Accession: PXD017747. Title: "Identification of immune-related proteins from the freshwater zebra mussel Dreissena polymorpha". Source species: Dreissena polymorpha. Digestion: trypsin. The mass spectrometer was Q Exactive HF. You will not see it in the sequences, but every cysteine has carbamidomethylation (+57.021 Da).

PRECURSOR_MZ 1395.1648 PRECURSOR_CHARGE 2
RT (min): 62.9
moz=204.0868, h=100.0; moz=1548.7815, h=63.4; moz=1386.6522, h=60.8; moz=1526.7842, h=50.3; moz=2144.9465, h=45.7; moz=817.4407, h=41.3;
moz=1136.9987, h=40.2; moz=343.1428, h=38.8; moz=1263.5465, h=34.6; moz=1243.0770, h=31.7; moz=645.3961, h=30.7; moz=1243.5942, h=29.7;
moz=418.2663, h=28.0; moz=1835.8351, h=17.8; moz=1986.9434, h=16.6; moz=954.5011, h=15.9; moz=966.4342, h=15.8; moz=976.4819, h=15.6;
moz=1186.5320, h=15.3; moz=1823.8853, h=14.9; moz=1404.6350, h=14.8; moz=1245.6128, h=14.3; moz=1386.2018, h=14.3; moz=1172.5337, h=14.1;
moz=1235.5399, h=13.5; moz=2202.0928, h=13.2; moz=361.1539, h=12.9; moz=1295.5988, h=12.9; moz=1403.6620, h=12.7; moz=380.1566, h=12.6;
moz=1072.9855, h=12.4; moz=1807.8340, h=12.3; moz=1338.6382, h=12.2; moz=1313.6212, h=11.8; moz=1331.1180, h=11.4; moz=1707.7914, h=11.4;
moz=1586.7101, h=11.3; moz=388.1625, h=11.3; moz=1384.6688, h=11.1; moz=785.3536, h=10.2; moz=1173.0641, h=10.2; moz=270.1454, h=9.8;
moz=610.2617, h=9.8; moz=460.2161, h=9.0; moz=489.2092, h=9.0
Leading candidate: not identified
Neutral mass: 2788.315 Da